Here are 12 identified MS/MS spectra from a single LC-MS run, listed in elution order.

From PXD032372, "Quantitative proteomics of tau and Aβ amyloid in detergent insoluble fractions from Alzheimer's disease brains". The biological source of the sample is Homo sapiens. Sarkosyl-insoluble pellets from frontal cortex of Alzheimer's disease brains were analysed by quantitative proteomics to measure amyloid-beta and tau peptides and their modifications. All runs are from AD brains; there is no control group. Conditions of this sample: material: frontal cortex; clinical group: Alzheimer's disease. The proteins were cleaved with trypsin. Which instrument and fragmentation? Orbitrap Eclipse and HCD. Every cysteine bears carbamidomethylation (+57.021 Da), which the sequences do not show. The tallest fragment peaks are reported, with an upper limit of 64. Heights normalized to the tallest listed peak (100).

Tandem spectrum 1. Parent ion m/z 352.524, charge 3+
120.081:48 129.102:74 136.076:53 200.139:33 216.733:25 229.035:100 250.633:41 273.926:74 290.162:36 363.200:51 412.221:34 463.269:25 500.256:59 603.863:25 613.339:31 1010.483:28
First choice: QSNLLHTSR [90%]
Residues whose order the peaks leave open: Q1-L4, T7-R9
Fragment ions: 500.256 y4 | 363.200 y3 | 250.633 y4++ | 412.221 y7-NH3++ | 613.339 y5

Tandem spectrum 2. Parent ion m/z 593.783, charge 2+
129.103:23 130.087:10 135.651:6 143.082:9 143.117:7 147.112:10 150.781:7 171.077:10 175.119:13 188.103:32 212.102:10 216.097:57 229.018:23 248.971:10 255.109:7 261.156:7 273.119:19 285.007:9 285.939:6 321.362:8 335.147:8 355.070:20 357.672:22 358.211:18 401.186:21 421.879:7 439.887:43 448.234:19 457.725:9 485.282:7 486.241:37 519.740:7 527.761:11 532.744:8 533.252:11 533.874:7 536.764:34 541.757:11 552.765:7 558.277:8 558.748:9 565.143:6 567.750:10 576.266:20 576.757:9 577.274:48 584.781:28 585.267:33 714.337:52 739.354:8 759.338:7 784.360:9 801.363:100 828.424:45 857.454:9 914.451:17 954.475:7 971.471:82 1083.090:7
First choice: NTGLSHELCR [99%]
Residues whose order the peaks leave open: none
Fragment ions: 801.363 y6 | 971.471 y8 | 216.097 b2 | 714.337 y5 | 577.274 y4 | 486.241 y8++ | 536.764 y9++ | 585.267 prec-NH3++ | 188.103 a2 | 584.781 prec-H2O++ | 357.672 y5++ | 401.186 y6++ | 448.234 y3 | 273.119 b3 | 914.451 y7 | 175.119 y1 | 527.761 y9-H2O++ | 457.725 y7++ | 335.147 y2 | 255.109 b3-H2O

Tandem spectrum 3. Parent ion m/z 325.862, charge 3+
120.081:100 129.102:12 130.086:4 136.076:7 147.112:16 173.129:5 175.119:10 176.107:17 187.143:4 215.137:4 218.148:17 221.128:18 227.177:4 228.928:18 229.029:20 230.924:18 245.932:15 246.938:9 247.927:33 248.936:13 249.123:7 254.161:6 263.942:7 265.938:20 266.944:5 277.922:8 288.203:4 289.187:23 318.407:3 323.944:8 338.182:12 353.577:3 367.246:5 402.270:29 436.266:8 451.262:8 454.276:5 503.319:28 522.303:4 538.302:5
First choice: RPLSALYR [90%]
Residues whose order the peaks leave open: R1-P2
Fragment ions: 338.182 y2 | 175.119 y1 | 451.262 y3 | 436.266 b4-H2O | 136.076 imm Y | 254.161 b2 | 454.276 b4 | 367.246 b3 | 522.303 y4

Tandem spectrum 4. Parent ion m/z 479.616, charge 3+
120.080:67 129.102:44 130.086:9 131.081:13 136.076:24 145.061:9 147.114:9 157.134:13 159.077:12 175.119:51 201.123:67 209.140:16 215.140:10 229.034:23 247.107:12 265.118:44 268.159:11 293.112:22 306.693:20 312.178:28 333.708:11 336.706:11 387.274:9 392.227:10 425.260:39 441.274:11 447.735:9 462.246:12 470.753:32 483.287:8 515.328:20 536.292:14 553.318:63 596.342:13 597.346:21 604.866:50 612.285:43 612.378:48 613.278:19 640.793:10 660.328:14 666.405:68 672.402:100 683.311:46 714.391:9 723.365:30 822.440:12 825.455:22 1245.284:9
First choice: DLSRPQKPQLVR [90%]
Residues whose order the peaks leave open: S3-K7, L10-V11
Fragment ions: 201.123 a2 | 175.119 y1 | 604.866 y10++ | 612.378 y5 | 825.455 b7 | 306.693 y5++ | 515.328 y4 | 596.342 y10-NH3++ | 441.274 y11+++ | 387.274 y3

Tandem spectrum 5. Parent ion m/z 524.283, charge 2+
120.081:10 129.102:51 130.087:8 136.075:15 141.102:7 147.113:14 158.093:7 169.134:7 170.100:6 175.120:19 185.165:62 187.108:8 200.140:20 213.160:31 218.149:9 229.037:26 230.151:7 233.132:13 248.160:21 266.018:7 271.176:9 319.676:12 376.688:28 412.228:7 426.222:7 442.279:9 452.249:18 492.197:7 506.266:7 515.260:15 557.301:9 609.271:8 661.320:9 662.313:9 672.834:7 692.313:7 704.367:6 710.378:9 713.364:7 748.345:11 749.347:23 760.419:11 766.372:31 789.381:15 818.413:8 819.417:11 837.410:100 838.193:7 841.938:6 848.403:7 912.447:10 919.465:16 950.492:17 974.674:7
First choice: KTNFDGLPR [90%]
Residues whose order the peaks leave open: G6-P8
Fragment ions: 175.120 y1 | 919.465 y8 | 120.081 imm F | 557.301 y5 | 442.279 y4 | 818.413 y7 | 230.151 b2 | 158.093 y1-NH3 | 704.367 y6

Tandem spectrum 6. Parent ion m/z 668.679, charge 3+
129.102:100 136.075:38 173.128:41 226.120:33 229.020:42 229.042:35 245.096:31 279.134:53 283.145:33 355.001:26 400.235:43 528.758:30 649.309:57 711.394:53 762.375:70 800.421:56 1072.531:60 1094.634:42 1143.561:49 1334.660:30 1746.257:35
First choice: HSAQPQIVAGSQGETLPGAR [90%]
Residues whose order the peaks leave open: H1-Q6, G10-Q12, G13-L16, P17-R20
Fragment ions: 762.375 b7 | 1072.531 y11 | 649.309 b6 | 800.421 y8 | 1143.561 y12 | 400.235 y4

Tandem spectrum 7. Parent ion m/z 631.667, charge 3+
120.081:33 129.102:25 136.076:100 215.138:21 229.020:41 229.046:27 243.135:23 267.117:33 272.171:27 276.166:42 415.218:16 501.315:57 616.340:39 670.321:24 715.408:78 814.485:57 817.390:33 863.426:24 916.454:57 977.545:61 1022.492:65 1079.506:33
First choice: KANPGSDFVYVVDTRPK [90%]
Residues whose order the peaks leave open: K1-D7, T14-K17
Fragment ions: 136.076 imm Y | 715.408 y6 | 977.545 y8 | 916.454 b9 | 501.315 y4 | 814.485 y7 | 616.340 y5 | 120.081 imm F | 817.390 b8 | 1079.506 b10 | 129.102 y1-H2O | 670.321 b7 | 415.218 VVDT internal

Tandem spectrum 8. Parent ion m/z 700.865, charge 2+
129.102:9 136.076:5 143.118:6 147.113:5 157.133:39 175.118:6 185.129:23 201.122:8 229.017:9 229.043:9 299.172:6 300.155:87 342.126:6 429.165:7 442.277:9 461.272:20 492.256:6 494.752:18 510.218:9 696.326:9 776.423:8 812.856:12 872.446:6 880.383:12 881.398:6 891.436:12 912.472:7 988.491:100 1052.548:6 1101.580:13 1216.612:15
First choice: AIDLPDESVSVQK [99%]
Residues whose order the peaks leave open: A1-I2, E7-V9, S10-Q12
Fragment ions: 988.491 y9 | 300.155 b3 | 157.133 a2 | 185.129 b2 | 461.272 y4 | 494.752 y9++ | 1216.612 y11 | 1101.580 y10 | 891.436 y8 | 129.102 y1-H2O | 776.423 y7 | 429.165 PDES internal | 147.113 y1

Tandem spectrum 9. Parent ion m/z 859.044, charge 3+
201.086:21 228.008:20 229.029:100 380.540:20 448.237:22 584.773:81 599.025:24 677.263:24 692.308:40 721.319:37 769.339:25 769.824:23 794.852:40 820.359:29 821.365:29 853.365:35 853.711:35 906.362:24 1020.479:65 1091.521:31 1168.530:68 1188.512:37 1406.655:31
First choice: QAAEDSATEHESDIASLQEDLCR [90%]
Residues whose order the peaks leave open: Q1-A2, A3-E11, S12-I14, S16-L17, E19-D20, L21-R23
Fragment ions: 1020.479 y8 | 692.308 y5 | 1188.512 y21++ | 853.365 prec-NH3+++ | 1406.655 y12 | 1091.521 y9 | 821.365 y6 M+1 | 820.359 y6 | 677.263 b13-H2O++ | 769.824 b15-NH3++ | 448.237 y3

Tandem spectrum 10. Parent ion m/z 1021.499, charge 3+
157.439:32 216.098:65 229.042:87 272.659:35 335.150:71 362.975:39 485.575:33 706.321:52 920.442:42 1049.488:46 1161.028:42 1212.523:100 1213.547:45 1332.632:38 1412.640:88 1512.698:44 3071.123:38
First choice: NTALETLHQNSITQVSIYEVDKQDCR [90%]
Residues whose order the peaks leave open: N1-T2, A3-V15, S16-I17, V20-D21, K22-D24, C25-R26
Fragment ions: 1212.523 y9 | 1412.640 y11 | 335.150 y2 | 216.098 b2 | 706.321 y5 | 1049.488 y8 | 920.442 y7

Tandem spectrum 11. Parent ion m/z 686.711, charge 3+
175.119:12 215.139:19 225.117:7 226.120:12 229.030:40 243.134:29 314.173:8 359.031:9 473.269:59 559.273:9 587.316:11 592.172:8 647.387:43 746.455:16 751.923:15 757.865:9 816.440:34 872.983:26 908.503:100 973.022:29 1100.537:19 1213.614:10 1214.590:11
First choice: IEAIEGSREDIVVPVYLR [99%]
Residues whose order the peaks leave open: G6-I11, P14-L17
Fragment ions: 908.503 y16++ | 647.387 y5 | 816.440 y14++ | 973.022 y17++ | 243.134 b2 | 872.983 y15++ | 215.139 a2 | 746.455 y6 | 751.923 y13++ | 175.119 y1 | 1213.614 b11 | 314.173 b3

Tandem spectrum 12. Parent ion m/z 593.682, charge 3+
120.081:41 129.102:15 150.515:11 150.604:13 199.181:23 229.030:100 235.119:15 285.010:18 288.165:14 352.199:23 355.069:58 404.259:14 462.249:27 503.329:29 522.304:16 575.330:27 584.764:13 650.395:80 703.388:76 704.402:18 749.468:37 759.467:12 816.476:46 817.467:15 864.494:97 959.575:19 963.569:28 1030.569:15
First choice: HPNILQLVDVFVTRK [99%]
Residues whose order the peaks leave open: H1-P2, N3-I4, T13-K15
Fragment ions: 864.494 y7 | 650.395 y5 | 703.388 b6 | 816.476 b7 | 120.081 imm F | 749.468 y6 | 503.329 y4 | 963.569 y8 | 575.330 b5 | 462.249 b4 | 352.199 b6++ | 129.102 y1-H2O | 235.119 b2 | 1030.569 b9 | 288.165 b5++ | 404.259 y3